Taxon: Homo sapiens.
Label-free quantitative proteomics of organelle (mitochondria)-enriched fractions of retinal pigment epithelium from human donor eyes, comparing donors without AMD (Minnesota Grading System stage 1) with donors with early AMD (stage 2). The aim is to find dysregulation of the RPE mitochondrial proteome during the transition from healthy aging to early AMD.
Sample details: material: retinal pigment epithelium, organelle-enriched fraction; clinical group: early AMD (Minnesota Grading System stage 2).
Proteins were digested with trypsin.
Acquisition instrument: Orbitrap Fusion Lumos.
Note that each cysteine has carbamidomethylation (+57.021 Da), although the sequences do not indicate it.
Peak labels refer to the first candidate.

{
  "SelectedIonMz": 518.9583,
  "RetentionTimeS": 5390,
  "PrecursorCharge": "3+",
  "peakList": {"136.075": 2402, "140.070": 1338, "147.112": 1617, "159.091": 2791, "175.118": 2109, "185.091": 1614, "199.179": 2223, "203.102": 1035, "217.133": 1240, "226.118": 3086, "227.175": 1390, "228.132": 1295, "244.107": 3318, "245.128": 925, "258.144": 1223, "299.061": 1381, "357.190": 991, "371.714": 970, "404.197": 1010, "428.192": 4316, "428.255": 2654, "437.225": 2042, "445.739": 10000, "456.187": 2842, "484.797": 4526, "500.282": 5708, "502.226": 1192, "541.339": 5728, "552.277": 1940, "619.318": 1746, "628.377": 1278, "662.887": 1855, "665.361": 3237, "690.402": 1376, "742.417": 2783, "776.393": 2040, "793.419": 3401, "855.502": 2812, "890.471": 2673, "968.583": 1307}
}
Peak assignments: 175.118: y(1) +R; 500.282: y(4) +PLD; 628.377: y(5) +K; 742.417: y(6) +N; 371.714: y(6)^2+; 855.502: y(7) +L; 428.255: y(7)^2+; 968.583: y(8) +L; 484.797: y(8)^2+; 541.339: y(9)^2+ +L; 662.887: y(11)^2+ +GW; 456.187: b(4)-18; 203.102: a(2); 357.190: internal GWL; 159.091: imm(W)
Peptide matches:
* ETGWLLLNKPLDR (confident, 99%)
Elemental formula: C71H115N19O20
Explained intensity: 40%
Backbone bonds with an ion: 8 of 12
Order not fixed by the main ion series: E1-T2, G3-W4, P10-D12